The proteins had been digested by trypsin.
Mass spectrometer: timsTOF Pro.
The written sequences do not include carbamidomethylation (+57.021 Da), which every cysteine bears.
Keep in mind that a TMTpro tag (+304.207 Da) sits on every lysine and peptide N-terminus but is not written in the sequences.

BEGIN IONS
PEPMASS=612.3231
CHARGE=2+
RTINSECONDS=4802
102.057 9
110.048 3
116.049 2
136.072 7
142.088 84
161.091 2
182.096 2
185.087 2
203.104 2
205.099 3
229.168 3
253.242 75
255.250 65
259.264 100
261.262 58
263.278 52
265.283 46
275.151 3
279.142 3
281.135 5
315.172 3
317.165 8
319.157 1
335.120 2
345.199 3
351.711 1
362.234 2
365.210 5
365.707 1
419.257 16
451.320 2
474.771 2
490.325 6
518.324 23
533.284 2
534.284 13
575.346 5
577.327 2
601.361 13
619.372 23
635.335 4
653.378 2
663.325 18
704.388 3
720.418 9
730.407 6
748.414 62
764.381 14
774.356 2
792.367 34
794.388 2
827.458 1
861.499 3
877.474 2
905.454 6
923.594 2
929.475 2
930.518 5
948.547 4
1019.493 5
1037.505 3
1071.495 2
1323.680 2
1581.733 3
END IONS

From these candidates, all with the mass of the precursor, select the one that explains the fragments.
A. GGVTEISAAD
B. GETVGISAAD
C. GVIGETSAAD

Answer: A

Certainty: very strong
Fragment matches: b1 (362.234) | b2 (419.257) | a3 (490.325) | b3 (518.324) | b4-H2O (601.361) | b4 (619.372) | a5 (720.418) | b5-H2O (730.407) | b5 (748.414) | b6 (861.499) | b7-H2O (930.518)